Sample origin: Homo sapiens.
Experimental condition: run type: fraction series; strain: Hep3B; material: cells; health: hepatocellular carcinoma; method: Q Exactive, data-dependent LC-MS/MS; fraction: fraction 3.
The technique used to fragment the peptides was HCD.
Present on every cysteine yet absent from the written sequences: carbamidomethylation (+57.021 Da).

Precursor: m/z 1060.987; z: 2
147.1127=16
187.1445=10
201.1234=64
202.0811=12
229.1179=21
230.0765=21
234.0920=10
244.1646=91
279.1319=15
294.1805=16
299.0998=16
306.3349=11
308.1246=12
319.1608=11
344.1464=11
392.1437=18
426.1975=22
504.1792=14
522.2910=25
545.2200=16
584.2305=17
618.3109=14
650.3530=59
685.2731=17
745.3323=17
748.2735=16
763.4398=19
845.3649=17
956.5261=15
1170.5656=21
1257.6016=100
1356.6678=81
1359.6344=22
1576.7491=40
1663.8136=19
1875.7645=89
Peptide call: DIDNSGYVSDYELQDLFK (confidence 0.99)
Molecular formula: C94H137N21O35 | Cleavages seen: 11 of 17 | Protein's organism: Homo sapiens | Precursor neutral mass: 2119.959 Da
Fragment annotation:
147.1127 y1
294.1805 y2
522.2910 y4
650.3530 y5
763.4398 y6
1170.5656 y9
1257.6016 y10
1356.6678 y11
1576.7491 y13
229.1179 b2
344.1464 b3
545.2200 b5
584.2305 b6-H2O
748.2735 b7-NH3
201.1234 a2
202.0811 internal NS
230.0765 internal DN
308.1246 internal SGY